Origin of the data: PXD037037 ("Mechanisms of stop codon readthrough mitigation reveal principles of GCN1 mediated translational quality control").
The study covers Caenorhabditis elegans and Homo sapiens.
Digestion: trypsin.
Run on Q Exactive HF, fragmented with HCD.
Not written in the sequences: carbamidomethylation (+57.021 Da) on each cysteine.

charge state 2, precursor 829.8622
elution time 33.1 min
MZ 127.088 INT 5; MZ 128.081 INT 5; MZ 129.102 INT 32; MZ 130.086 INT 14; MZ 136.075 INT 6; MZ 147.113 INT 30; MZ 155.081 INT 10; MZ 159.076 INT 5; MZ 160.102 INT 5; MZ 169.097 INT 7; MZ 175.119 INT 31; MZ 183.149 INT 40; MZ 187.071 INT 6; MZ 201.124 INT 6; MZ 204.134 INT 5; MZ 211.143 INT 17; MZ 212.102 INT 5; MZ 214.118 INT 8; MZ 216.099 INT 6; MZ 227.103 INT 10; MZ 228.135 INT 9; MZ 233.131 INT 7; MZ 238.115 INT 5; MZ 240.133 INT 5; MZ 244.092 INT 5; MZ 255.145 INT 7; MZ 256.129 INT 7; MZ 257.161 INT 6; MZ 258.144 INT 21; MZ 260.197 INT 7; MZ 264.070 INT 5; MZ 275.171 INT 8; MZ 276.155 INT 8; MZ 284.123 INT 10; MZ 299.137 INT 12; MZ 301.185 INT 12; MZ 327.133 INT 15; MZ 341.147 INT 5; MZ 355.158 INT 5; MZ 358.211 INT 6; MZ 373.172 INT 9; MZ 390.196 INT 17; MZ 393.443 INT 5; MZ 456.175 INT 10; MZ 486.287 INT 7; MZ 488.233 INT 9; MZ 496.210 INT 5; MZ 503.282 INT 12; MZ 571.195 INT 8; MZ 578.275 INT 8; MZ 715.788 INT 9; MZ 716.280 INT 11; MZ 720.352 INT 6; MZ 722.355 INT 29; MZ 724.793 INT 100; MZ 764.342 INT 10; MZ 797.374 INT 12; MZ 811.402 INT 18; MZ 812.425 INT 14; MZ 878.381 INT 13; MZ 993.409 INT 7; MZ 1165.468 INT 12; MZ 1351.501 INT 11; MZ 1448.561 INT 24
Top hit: PLPGEGDDNGESSEQK (99%)
PTMs: none; Elemental formula: C66H103N19O31; Mass error: +1.9 ppm; Bond coverage: 9 of 15; From protein: BSD domain-containing protein (CELE_Y97E10AR.6, Q965R9); Position in protein: 114-129
Peak labels:
mz,ion
724.793,y14++
183.149,a2
129.102,y1-H2O
147.113,y1
1448.561,y14
258.144,y2-NH3
211.143,b2
130.086,y1-NH3
878.381,y8
1165.468,y11
716.280,y14-NH3++
1351.501,y13
155.081,int PG
284.123,int PGE
764.342,y7
715.788,y14-H2O++
578.275,y5
571.195,int PGEGDD
275.171,y2
993.409,y9
187.071,int GE
257.161,y2-H2O
341.147,int PGEG
244.092,int GEG
127.088,int PG-CO
159.076,int GE-CO